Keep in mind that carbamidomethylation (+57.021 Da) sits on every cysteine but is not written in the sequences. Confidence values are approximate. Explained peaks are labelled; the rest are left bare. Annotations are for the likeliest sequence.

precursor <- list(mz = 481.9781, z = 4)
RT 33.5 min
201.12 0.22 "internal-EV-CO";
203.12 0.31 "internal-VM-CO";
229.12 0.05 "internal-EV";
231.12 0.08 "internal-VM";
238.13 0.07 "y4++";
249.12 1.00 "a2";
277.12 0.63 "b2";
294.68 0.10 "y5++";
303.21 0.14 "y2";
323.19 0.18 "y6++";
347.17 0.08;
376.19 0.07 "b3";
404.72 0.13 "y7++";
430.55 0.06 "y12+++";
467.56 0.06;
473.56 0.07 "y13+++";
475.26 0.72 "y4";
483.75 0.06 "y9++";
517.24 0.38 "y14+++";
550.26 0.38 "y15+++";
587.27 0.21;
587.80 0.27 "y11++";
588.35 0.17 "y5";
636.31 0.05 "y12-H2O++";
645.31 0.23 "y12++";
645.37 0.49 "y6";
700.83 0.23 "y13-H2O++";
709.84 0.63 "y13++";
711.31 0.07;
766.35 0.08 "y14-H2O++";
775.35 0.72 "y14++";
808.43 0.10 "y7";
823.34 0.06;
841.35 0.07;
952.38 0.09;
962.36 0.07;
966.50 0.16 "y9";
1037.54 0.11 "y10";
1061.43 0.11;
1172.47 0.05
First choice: FEVMEDHAGTYGLGDRK
ID confidence: 99%
Runners-up: none in contention
PTMs: none
Precursor mass error: +2.5 ppm
Intensity explained: 90%
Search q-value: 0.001
Source protein: Microtubule-associated protein tau (MAPT, P10636)
Location: 8-24
Taxon: Homo sapiens
Neutral mass: 1923.883 Da
Stretches of unproven order: F1-E2, G9-T10, G14-D15, R16-K17

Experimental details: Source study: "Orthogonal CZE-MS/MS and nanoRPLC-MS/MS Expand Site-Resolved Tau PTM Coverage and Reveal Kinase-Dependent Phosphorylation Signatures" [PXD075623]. The sample was taken from Homo sapiens. Recombinant human tau isoforms (2N4R, 1N4R, 0N3R) were phosphorylated in vitro by different kinases (GSK3β, TTBK1, DYRK1A, CDK) or left untreated, to map kinase-specific phosphorylation, acetylation and methylation sites. Digests were analyzed by both CZE-MS/MS and nanoRPLC-MS/MS in technical triplicates, and site lists were compiled across platforms. Sample conditions: material: recombinant tau protein; treatment: GSK3β in vitro phosphorylation; tau isoform: 2N4R. Digestion of the proteins employed trypsin. The peptide ions were fragmented by HCD; the mass spectrometer was Orbitrap Exploris 480.